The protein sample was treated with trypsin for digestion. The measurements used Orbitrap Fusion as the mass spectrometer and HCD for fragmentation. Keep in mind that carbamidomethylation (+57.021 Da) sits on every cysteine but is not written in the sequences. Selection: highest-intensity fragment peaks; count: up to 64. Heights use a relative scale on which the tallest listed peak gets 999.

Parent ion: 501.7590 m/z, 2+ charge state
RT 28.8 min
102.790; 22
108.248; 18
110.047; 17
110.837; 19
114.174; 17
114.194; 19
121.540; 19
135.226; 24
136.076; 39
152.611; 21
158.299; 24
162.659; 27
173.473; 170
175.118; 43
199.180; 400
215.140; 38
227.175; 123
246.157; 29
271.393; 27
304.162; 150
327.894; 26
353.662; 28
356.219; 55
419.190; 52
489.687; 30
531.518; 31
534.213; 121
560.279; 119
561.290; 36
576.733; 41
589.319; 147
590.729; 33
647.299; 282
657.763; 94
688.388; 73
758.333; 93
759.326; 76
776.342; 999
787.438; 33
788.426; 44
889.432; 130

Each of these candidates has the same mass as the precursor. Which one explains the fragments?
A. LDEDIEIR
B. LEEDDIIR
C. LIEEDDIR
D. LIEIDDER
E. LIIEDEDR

D = LIEIDDER. Matched b and y ions by option: 2 for A, 2 for B, 6 for C, 9 for D and 6 for E.

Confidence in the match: 0.99
Matched peaks:
- y1, 175.118
- y2, 304.162
- y3, 419.190
- y4, 534.213
- y5, 647.299
- y6, 776.342
- y7, 889.432
- b2, 227.175
- b3, 356.219
- y6-H2O, 758.333
- y6-NH3, 759.326
- a2, 199.180